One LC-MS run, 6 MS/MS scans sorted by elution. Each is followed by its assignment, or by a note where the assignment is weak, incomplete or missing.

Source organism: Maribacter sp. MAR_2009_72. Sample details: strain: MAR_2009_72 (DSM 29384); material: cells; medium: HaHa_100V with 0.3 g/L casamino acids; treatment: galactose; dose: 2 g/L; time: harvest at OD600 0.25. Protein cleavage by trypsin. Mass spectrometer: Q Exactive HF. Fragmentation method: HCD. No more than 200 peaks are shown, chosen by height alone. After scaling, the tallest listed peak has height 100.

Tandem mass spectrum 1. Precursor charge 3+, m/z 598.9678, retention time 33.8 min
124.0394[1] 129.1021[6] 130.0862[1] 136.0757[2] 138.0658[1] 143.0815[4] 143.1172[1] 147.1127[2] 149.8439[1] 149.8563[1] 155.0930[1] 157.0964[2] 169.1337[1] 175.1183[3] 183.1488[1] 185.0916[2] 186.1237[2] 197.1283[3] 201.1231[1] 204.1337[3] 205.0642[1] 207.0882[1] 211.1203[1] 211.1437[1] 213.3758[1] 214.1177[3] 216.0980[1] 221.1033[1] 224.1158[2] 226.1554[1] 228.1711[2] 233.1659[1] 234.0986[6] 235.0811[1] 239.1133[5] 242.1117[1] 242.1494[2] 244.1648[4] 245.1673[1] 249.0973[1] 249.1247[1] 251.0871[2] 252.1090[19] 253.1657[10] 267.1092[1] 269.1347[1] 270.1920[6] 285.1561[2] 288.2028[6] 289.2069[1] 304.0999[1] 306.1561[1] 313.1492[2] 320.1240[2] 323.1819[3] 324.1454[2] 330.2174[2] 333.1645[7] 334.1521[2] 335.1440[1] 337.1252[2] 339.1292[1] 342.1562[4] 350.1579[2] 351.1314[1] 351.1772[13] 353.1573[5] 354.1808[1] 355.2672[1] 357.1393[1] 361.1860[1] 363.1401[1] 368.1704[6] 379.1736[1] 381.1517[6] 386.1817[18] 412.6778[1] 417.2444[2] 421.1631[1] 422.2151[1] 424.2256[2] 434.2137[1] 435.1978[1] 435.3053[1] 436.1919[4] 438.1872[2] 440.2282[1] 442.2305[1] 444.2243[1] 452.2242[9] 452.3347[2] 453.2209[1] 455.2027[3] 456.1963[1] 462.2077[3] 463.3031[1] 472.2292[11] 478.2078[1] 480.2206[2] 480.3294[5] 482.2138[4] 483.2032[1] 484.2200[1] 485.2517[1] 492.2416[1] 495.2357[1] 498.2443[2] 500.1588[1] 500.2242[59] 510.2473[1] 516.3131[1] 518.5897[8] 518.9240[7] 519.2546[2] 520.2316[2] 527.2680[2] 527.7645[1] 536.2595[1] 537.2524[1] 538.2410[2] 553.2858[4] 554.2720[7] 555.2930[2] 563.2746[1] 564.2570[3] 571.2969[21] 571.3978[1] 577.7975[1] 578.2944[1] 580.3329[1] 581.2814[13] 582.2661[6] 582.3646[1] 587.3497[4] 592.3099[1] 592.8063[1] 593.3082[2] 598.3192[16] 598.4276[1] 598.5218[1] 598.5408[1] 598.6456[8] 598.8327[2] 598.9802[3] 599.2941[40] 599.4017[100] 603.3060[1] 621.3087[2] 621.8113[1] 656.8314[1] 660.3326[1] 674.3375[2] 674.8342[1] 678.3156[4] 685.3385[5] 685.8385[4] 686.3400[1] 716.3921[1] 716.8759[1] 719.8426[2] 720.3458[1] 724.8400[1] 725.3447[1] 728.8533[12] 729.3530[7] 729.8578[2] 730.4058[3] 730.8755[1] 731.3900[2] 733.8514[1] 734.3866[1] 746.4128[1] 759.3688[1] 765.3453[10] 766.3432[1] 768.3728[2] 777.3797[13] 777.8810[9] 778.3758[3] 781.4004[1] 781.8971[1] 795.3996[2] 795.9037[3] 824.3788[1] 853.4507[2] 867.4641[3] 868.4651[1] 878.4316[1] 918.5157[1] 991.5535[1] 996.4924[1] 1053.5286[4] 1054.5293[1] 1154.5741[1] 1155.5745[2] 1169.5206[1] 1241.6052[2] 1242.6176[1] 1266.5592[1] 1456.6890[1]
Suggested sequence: AAVPSGASTGEHE[Methyl]AVELR, probability 90%
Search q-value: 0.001
Annotated peaks:
777.3797  y15^2
728.8533  y14^2
777.8810  y15^2+i
518.5897  y15^3
729.3530  y14^2+i
518.9240  y15^3+i
270.1920  y2-H2O
288.2028  y2
685.3385  y13^2
685.8385  y13^2+i
143.0815  b2
1053.5286  y9
587.3497  y5
175.1183  y1
778.3758  y15^2+2i
730.4058  y6
867.4641  y7
621.3087  y11^2
242.1494  b3
1241.6052  y11
768.3728  y15-H2O^2
1155.5745  y10+i
719.8426  y14-H2O^2
527.2680  y9^2
519.2546  y15^3+2i
417.2444  y3
729.8578  y14^2+2i
1154.5741  y10
720.3458  y14-H2O^2+i
1054.5293  y9+i
656.8314  y12^2
1242.6176  y11+i
621.8113  y11^2+i
686.3400  y13^2+2i
516.3131  y4
578.2944  y10^2+i
577.7975  y10^2
868.4651  y7+i
527.7645  y9^2+i
1456.6890  y14
289.2069  y2+i

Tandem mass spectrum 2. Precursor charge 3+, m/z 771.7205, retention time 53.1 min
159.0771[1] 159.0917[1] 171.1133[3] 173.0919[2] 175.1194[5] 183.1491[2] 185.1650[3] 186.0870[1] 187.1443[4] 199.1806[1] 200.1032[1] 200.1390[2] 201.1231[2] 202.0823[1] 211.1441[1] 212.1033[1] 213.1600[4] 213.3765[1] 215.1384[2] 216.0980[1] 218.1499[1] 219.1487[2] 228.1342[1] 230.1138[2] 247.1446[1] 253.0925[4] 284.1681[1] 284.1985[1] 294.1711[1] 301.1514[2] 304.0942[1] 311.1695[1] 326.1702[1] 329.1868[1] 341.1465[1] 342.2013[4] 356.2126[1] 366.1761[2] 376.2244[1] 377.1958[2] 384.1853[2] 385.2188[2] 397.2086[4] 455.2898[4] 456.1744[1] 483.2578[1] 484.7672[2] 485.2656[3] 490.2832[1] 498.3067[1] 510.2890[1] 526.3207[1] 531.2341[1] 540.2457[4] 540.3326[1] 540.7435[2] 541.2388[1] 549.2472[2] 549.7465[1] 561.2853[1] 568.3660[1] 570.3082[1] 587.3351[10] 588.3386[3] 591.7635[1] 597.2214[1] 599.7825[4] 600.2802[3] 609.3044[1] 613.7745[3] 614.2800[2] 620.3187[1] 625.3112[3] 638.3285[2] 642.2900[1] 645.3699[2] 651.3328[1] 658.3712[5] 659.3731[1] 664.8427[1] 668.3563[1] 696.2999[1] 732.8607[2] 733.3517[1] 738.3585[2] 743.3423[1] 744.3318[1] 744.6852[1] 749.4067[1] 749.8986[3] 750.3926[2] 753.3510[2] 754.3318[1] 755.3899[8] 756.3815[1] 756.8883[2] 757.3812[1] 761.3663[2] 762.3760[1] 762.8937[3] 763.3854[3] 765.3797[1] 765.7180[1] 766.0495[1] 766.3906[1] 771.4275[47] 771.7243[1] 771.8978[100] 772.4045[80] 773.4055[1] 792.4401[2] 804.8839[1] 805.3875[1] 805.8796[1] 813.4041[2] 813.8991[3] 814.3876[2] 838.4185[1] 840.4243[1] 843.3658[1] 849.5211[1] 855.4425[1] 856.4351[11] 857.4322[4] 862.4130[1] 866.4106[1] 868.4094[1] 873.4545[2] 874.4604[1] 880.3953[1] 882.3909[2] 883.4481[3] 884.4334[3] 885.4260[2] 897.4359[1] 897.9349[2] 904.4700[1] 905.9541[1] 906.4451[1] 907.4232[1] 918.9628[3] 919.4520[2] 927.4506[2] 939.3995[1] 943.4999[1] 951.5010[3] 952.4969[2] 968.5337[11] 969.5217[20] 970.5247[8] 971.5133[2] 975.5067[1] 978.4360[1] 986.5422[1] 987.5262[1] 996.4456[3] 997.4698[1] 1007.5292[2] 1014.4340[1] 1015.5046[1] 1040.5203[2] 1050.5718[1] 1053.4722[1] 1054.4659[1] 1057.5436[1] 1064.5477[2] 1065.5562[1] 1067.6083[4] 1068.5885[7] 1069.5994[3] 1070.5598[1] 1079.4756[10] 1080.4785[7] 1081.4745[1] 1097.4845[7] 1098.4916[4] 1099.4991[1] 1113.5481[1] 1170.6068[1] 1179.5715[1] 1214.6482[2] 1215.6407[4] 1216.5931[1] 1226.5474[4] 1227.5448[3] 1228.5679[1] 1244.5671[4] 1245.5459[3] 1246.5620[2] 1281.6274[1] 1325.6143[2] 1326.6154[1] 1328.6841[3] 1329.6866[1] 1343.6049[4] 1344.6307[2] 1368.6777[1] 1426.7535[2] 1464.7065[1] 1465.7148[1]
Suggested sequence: GILSM[Oxidation]ANSGPSTN[Deamidated]GSQFFITHK at M+2, probability 75%; else GILSM[Oxidation]ANSGPSTNGSQFFITHK at M+3, probability 5%
Deamidation and a 13C precursor both add about 1 Da.
Annotated peaks for the leading candidate:
171.1133  b2
385.2188  y3
792.4401  y6
1064.5477  y9
897.9349  y17^2+i
645.3699  y5
732.8607  y13^2
1007.5292  y8
761.3663  y14^2
1065.5562  y9+i
805.3875  y15^2+i
498.3067  y4
804.8839  y15^2
1179.5715  y10
897.4359  y17^2
284.1985  b3
284.1681  y2
1465.7148  y13+i
1464.7065  y13

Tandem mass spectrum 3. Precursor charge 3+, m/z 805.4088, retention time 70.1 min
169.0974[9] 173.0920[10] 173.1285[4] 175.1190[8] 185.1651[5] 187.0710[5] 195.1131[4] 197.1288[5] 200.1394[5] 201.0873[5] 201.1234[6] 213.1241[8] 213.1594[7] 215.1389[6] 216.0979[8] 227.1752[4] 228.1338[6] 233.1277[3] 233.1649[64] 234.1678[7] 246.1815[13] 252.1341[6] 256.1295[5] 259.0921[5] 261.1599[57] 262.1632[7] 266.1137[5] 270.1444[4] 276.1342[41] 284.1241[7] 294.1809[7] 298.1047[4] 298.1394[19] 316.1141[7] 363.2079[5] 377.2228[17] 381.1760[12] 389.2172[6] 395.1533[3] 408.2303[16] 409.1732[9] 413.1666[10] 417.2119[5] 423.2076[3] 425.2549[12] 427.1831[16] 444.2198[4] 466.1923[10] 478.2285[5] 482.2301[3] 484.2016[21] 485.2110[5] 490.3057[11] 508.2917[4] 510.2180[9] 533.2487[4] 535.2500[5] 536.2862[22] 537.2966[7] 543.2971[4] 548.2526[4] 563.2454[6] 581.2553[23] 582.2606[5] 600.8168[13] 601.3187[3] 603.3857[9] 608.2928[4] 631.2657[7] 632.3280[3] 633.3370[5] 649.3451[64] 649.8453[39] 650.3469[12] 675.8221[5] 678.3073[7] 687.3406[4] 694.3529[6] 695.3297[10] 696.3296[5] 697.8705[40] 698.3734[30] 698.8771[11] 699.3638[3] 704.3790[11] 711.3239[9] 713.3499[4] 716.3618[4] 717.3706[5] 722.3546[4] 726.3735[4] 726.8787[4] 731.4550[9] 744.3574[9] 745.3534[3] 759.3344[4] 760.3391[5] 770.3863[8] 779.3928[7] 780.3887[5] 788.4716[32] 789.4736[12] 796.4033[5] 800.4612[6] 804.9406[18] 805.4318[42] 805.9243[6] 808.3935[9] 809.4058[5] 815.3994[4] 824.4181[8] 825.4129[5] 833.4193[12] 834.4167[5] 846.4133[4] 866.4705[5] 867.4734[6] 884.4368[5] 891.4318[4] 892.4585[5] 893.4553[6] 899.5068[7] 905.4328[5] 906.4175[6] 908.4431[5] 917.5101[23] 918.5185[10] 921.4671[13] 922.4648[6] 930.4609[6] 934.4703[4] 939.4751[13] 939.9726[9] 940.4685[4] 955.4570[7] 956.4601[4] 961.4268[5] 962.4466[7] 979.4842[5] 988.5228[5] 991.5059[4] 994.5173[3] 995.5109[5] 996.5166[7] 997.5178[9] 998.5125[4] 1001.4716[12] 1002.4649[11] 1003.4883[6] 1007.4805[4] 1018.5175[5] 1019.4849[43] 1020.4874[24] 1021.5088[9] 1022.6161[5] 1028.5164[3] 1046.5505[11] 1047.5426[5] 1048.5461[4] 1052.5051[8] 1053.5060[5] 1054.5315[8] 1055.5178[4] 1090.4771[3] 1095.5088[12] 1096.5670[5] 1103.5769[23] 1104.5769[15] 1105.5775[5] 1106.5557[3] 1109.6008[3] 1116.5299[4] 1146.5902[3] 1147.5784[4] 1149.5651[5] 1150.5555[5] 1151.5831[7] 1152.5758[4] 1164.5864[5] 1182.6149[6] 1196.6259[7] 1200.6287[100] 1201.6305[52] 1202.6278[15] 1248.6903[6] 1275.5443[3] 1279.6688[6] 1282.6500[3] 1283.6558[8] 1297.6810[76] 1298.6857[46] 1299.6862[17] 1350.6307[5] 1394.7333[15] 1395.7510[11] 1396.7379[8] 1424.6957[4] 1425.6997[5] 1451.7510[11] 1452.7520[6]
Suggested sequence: FIFQPAEEGPPPGEEGGALLMVK at M+1, probability 99%
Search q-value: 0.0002
Annotated peaks:
1200.6287  y12
1297.6810  y13
233.1649  a2
649.3451  y13^2
261.1599  b2
1201.6305  y12+i
1298.6857  y13+i
1019.4849  b9
276.1342  internal FQ
697.8705  y14^2
649.8453  y13^2+i
788.4716  y8
698.3734  y14^2+i
1020.4874  b9+i
581.2553  internal PAEEGP
1103.5769  y11
917.5101  y9
536.2862  b4
484.2016  internal PAEEG
298.1394  internal PAE
1299.6862  y13+2i
377.2228  y3
408.2303  b3
427.1831  internal PAEE
1202.6278  y12+2i
1104.5769  y11+i
1394.7333  y14
246.1815  y2
939.4751  y19^2
600.8168  y12^2
381.1760  internal EGPP
1001.4716  b9-H2O
789.4736  y8+i
650.3469  y13^2+2i
833.4193  b7
698.8771  y14^2+2i
704.3790  b6
1451.7510  y15
1046.5505  y10
490.3057  y4
413.1666  internal EEGP
173.0920  internal AE-CO
918.5185  y9+i
939.9726  y19^2+i
169.0974  internal PA
731.4550  y7
603.3857  y5
510.2180  internal PPGEE
284.1241  internal EGP
262.1632  b2+i
899.5068  y9-H2O
316.1141  internal EEG
234.1678  a2+i
252.1341  internal GPP
1452.7520  y15+i
389.2172  internal IFQ
930.4609  y19-H2O^2
1003.4883  y20^2
1182.6149  y12-H2O
1279.6688  y13-H2O
1350.6307  b13-NH3
478.2285  internal PPPGE
201.0873  internal AE
582.2606  internal PAEEGP+i
187.0710  internal EG
717.3706  y15-H2O^2
259.0921  internal EE
1105.5775  y11+2i
266.1137  internal EGP-H2O
633.3370  b5
834.4167  b7+i
846.4133  y17-H2O^2
726.3735  y15^2
815.3994  b7-H2O
687.3406  b6-NH3
227.1752  internal LL
726.8787  y15^2+i
940.4685  y19^2+2i
195.1131  internal PP
298.1047  internal EEG-H2O
508.2917  a4
1116.5299  b10
601.3187  y12^2+i

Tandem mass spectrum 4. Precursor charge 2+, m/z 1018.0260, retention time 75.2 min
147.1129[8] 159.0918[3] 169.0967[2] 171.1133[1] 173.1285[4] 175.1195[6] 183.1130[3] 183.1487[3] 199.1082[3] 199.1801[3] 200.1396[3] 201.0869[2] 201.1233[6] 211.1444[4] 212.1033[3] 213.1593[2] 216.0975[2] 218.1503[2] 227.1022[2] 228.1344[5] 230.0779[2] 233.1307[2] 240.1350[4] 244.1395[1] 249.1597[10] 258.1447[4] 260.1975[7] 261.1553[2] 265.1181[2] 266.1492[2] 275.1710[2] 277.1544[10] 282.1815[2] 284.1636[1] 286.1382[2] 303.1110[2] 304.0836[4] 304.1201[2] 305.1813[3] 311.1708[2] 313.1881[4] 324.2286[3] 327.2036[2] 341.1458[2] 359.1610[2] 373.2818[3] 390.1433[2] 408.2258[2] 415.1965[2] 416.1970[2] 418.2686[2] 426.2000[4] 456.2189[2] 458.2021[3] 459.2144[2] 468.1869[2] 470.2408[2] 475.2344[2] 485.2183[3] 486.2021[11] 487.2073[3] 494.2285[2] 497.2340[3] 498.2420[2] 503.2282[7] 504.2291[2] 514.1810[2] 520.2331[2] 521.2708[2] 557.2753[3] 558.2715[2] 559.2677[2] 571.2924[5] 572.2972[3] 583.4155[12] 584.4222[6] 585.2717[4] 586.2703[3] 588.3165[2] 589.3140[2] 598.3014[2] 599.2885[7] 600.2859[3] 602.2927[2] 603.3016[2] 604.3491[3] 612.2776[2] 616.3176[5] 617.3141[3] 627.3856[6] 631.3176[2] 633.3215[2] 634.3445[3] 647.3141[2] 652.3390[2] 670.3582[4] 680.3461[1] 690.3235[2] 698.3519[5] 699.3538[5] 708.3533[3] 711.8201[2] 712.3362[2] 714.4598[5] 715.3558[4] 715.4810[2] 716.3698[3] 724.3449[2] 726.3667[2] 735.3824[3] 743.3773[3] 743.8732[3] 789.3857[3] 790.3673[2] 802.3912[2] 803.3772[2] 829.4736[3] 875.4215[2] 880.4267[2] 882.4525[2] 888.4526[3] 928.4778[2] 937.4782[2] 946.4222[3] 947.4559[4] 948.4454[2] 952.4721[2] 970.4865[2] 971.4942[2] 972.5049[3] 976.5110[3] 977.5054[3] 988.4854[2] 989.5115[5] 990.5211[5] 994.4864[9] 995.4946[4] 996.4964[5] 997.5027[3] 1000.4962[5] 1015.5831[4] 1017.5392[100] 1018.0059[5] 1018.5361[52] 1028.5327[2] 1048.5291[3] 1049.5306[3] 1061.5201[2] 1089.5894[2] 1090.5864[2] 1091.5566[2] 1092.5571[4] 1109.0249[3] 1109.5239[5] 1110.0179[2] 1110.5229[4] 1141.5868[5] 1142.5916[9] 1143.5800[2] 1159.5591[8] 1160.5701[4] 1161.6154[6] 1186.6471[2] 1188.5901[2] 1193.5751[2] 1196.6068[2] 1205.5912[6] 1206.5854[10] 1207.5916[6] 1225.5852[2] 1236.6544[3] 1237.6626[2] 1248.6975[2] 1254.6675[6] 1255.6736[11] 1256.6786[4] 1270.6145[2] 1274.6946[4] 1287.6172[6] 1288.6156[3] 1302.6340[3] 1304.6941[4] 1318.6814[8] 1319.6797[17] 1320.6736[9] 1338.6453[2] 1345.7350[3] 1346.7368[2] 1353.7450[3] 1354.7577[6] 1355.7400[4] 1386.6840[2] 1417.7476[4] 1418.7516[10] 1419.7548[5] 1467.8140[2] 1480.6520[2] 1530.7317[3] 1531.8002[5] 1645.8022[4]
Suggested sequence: LSGMNLVINDM[Oxidation]DMPLIIK at M+2, probability 60%; else LSGMNLVIN[Deamidated]DM[Oxidation]DMPLIIK at M+1, probability 35%
Deamidation and a 13C precursor both add about 1 Da.
Annotated peaks for the leading candidate:
1319.6797  y11+i
583.4155  y5
486.2021  b5-NH3
1206.5854  y10+i
1418.7516  y12+i
1142.5916  y10-CH4SO+i
1320.6736  y11+2i
1318.6814  y11
147.1129  y1
503.2282  b5
599.2885  b6-NH3
260.1975  y2
1354.7577  y12-CH4SO+i
584.4222  y5+i
201.1233  b2
1205.5912  y10
1207.5916  y10+2i
698.3519  b7-NH3
699.3538  b7-NH3+i
1141.5868  y10-CH4SO
714.4598  y6
1419.7548  y12+2i
616.3176  b6
240.1350  b3-H2O
258.1447  b3
1417.7476  y12
173.1285  a2
1092.5571  y9+i
324.2286  internal PLI
485.2183  b5-H2O
487.2073  b5-NH3+i
373.2818  y3
1353.7450  y12-CH4SO
976.5110  y8
183.1130  b2-H2O
888.4526  y15^2
504.2291  b5+i
416.1970  internal GMNL
588.3165  a6
475.2344  a5
1091.5566  y9
303.1110  internal GMN
598.3014  b6-H2O
327.2036  internal NLV
390.1433  internal SGMN

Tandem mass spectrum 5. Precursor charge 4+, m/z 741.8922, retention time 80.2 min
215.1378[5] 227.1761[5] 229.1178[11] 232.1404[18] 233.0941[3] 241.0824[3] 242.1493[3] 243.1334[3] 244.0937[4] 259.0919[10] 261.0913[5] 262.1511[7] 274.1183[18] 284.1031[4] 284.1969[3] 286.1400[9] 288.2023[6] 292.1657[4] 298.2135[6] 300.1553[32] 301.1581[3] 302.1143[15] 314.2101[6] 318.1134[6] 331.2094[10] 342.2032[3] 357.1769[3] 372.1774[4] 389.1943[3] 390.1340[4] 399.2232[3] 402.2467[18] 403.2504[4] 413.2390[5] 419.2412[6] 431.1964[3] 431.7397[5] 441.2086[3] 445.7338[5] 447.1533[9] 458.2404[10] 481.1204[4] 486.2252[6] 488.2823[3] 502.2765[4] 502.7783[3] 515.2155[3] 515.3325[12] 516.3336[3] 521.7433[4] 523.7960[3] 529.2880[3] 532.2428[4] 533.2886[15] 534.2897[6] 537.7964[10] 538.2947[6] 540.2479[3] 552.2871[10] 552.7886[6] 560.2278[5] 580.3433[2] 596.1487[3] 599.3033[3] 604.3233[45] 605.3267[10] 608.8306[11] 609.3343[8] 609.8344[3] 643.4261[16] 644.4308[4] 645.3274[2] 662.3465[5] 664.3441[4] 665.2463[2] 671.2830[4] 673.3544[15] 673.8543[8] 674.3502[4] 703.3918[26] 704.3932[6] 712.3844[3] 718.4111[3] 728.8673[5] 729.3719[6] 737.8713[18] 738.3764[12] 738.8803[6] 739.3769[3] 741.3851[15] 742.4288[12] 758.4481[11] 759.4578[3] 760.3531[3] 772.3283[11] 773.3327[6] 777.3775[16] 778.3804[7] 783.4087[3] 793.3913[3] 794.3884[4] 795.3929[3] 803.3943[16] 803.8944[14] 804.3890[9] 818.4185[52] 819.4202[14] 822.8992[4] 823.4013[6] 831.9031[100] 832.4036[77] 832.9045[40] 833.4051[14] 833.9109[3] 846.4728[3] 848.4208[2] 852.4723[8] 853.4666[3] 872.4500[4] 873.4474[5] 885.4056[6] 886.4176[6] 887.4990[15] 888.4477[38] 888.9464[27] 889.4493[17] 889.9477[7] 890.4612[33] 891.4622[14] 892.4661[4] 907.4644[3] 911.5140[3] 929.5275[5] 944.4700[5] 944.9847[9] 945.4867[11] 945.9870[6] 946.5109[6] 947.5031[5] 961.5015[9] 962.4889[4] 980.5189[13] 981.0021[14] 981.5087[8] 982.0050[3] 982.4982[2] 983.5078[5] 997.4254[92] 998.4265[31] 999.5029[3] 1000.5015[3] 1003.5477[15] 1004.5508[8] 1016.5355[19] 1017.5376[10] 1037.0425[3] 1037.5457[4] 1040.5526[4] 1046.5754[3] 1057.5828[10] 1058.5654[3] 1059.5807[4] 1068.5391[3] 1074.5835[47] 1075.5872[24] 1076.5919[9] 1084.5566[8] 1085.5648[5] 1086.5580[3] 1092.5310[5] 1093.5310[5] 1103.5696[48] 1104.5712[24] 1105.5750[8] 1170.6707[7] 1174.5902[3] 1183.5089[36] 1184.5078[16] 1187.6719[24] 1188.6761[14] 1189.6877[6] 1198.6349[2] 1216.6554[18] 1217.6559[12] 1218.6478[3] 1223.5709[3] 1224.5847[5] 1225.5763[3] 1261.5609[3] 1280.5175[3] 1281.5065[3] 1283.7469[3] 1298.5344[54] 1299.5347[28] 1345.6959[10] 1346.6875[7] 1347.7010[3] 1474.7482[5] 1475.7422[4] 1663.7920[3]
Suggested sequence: YKELQDIIAILGMEELSEEDKLAVGR at M+2, probability 99%
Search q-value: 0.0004
Annotated peaks:
831.9031  y15^2
832.4036  y15^2+i
1103.5696  y10
1074.5835  b9
832.9045  y15^2+2i
888.4477  y16^2
890.4612  b7
888.9464  y16^2+i
1104.5712  y10+i
1075.5872  b9+i
1187.6719  b10
1016.5355  y9
402.2467  y4
232.1404  y2
737.8713  y13^2
1216.6554  y11
889.4493  y16^2+2i
803.3943  y14^2
643.4261  y6
777.3775  b6
887.4990  y8
673.3544  y12^2
1003.5477  b8
803.8944  y14^2+i
1188.6761  b10+i
891.4622  b7+i
833.4051  y15^2+3i
738.3764  y13^2+i
1217.6559  y11+i
515.3325  y5
945.4867  y17^2+i
229.1178  internal DI
758.4481  y7
608.8306  y11^2
552.2871  y10^2
1017.5376  y9+i
331.2094  y3
1345.6959  y12
259.0919  internal EE
537.7964  b9^2
1076.5919  b9+2i
447.1533  internal GMEE
804.3890  y14^2+2i
944.9847  y17^2
609.3343  y11^2+i
1105.5750  y10+2i
1004.5508  b8+i
673.8543  y12^2+i
778.3804  b6+i
889.9477  y16^2+3i
298.2135  internal IIA
552.7886  y10^2+i
738.8803  y13^2+2i
318.1134  internal GME
1189.6877  b10+2i
945.9870  y17^2+2i
729.3719  y13-H2O^2+i
823.4013  y15-H2O^2+i
538.2947  b9^2+i
227.1761  internal II
215.1378  internal EL-CO
1474.7482  y13
728.8673  y13-H2O^2
261.0913  internal ME
662.3465  b5
873.4474  b7-H2O+i
445.7338  b7^2
413.2390  internal DIIA
674.3502  y12^2+2i
892.4661  b7+2i
390.1340  internal MEE
822.8992  y15-H2O^2
244.0937  internal QD
644.4308  y6+i
1037.5457  y19^2+i
292.1657  b2
372.1774  internal EEL
502.2765  b8^2
664.3441  y12-H2O^2
872.4500  b7-H2O
403.2504  y4+i
1475.7422  y13+i
794.3884  y14-H2O^2
389.1943  b6^2
342.2032  internal DII
516.3336  y5+i
502.7783  b8^2+i
759.4578  y7+i
431.1964  internal LGME
999.5029  y9-NH3
241.0824  internal EE-H2O
739.3769  y13^2+3i
284.1969  internal ILG
1037.0425  y19^2
1000.5015  y9-NH3+i
242.1493  internal LQ
357.1769  internal LQD
760.3531  b6-NH3
529.2880  b9-NH3^2
243.1334  internal EL
609.8344  y11^2+2i
233.0941  internal ME-CO
645.3274  b5-NH3
1198.6349  y11-H2O

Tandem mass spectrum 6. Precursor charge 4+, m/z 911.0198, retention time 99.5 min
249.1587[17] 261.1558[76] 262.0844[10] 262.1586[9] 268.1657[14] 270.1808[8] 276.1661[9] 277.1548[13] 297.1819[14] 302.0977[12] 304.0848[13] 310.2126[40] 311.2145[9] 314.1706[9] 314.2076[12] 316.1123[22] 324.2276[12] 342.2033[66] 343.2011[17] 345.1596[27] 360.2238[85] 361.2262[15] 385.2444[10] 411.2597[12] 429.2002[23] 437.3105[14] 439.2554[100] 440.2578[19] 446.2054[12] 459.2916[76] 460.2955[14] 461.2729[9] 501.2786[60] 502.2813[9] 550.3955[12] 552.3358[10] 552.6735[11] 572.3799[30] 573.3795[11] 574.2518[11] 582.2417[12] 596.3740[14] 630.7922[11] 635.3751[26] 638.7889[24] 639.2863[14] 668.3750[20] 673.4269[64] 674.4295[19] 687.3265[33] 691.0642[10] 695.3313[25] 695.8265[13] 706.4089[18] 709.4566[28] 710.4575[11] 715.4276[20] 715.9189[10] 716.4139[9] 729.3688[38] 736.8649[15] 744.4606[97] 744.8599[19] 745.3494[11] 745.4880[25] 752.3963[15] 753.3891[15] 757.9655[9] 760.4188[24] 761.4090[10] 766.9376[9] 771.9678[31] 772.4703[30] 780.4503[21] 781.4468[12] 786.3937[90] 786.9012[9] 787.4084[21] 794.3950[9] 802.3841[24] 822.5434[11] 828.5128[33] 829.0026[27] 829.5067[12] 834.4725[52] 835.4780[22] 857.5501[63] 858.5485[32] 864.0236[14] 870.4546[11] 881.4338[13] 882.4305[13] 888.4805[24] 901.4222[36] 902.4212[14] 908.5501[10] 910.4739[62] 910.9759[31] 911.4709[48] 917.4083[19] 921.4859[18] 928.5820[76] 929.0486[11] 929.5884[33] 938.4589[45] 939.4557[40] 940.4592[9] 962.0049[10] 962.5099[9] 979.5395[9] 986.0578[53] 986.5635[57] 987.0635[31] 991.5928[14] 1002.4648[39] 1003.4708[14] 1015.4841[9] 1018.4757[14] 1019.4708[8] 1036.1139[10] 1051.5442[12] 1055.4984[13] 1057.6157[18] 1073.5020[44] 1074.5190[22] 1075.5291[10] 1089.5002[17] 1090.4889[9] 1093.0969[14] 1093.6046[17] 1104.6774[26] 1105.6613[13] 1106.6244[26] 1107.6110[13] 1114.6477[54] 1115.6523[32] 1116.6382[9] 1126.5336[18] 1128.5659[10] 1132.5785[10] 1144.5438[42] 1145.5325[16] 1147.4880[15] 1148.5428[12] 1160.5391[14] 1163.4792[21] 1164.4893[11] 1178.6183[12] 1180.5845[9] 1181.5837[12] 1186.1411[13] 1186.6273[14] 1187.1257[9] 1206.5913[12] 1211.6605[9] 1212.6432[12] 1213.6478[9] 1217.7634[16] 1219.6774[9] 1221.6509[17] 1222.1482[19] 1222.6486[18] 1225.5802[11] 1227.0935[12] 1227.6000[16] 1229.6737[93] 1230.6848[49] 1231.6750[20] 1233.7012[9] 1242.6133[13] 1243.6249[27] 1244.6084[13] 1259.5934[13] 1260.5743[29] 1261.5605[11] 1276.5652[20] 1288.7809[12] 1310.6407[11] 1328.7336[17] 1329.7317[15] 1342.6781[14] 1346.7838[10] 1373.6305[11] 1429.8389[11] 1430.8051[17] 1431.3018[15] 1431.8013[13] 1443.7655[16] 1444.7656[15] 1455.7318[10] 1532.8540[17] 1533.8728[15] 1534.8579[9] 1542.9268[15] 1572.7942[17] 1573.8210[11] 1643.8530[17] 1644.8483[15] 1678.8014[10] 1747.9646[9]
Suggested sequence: DLLPVLEPVAQSGKPLLIIAEDVDGEALATLVVNK at M+1, probability 98%
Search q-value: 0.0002
Annotated peaks:
439.2554  b4
744.4606  y7
1229.6737  y12
360.2238  y3
261.1558  y2
928.5820  y9
459.2916  y4
342.2033  b3
673.4269  y6
857.5501  y8
1114.6477  y11
1230.6848  y12+i
310.2126  internal LPV
929.5884  y9+i
1115.6523  y11+i
858.5485  y8+i
572.3799  y5
635.3751  internal PVLEPV
429.2002  internal IAED
316.1123  internal AED
780.4503  b7
674.4295  y6+i
440.2578  b4+i
1057.6157  y10
1328.7336  y13
1430.8051  y28^2
1643.8530  y16
343.2011  y3-NH3
1572.7942  y15
1443.7655  y14
1444.7656  y14+i
361.2262  y3+i
1644.8483  y16+i
1329.7317  y13+i
1431.3018  y28^2+i
268.1657  internal PVA
460.2955  y4+i
437.3105  internal PLLI
1431.8013  y28^2+2i
411.2597  a4
324.2276  internal LLP
314.2076  a3
1212.6432  y12-NH3
781.4468  b7+i
302.0977  internal DGE
550.3955  internal PLLII
573.3795  y5+i
870.4546  y17-NH3^2
385.2444  internal ATLV
1211.6605  y12-H2O
311.2145  internal LPV+i
262.1586  y2+i
314.1706  internal IAE
1213.6478  y12-NH3+i